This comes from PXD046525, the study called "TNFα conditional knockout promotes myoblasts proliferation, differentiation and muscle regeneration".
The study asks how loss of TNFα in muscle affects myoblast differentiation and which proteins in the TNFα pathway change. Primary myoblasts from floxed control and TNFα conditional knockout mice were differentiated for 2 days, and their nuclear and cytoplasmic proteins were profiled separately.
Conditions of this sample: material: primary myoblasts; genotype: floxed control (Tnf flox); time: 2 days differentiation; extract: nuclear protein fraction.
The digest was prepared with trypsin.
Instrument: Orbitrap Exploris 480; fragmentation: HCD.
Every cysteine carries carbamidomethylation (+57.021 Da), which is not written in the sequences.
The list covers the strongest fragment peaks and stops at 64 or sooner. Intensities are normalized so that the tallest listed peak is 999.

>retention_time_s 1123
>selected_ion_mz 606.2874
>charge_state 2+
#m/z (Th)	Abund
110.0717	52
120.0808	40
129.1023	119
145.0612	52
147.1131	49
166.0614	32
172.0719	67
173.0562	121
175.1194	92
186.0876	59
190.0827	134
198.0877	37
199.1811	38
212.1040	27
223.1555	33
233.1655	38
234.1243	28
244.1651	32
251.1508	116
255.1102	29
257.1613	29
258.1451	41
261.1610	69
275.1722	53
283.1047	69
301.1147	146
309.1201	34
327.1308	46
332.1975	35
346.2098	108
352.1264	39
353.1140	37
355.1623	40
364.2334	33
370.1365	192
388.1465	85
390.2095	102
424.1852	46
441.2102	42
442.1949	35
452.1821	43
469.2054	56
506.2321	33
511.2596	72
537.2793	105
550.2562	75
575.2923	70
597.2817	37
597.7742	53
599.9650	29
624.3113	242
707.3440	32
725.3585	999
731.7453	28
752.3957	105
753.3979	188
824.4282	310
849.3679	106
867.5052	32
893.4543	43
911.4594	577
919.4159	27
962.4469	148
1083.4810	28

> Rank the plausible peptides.
DGQSVTSFSQR (99%)

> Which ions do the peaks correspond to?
[(175.1194, "y_1"), (390.2095, "y_3"), (537.2793, "y_4"), (624.3113, "y_5"), (725.3585, "y_6"), (824.4282, "y_7"), (911.4594, "y_8"), (173.0562, "b_2"), (301.1147, "b_3"), (388.1465, "b_4"), (707.3440, "y_6-H2O"), (893.4543, "y_8-H2O"), (511.2596, "y_9-H2O++"), (283.1047, "b_3-H2O"), (370.1365, "b_4-H2O"), (469.2054, "b_5-H2O"), (145.0612, "a_2"), (597.2817, "precursor-H2O++"), (597.7742, "precursor-NH3++"), (186.0876, "int(GQ)"), (120.0808, "immonium F")]

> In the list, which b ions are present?
b2, b3 and b4.